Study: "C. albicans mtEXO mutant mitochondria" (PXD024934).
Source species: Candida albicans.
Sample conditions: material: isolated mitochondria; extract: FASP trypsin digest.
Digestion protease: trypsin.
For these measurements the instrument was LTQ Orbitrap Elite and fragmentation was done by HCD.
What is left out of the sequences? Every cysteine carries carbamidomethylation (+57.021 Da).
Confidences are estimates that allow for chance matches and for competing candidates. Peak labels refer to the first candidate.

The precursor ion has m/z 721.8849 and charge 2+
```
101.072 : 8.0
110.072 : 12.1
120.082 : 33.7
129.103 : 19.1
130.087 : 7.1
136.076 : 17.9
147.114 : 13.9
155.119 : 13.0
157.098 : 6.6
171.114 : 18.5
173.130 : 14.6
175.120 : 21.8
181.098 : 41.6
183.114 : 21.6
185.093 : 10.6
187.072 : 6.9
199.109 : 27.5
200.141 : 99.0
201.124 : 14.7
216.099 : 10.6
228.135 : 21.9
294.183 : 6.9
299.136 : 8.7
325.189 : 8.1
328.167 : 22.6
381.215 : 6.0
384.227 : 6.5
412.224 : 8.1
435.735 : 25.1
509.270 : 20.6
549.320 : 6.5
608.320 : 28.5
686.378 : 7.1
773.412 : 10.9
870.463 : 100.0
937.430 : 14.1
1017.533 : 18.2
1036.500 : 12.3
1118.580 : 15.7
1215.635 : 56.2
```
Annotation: y1 at 175.12; y4 at 549.32; y5 at 686.38; y6 at 773.41; y7 at 870.46; y7++ at 435.74; y8 at 1017.53; y8++ at 509.27; y9 at 1118.58; y10 at 1215.64; y10++ at 608.32; b2 at 228.14; b3 at 325.19; a2 at 200.14; PS-CO internal at 157.10; PT-CO internal at 171.11; PT-H2O internal at 181.10; PS internal at 185.09; PT internal at 199.11; imm H at 110.07; imm F at 120.08
Hits: {"NLPTFPSHNFIR": 0.99}
Mods: none; Monoisotopic mass: 1441.7466 Da; Precursor error: +6.0 ppm; Explained intensity: 72%; Cleavages seen: 8 of 11; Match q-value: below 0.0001; Protein: Phospholipid/glycerol acyltransferase domain-containing protein (CAALFM_C209070CA, A0A1D8PIC6); Location: 151-162; Precursor neutral mass: 1441.755 Da; Residues whose order the peaks leave open: N1-L2, N9-I11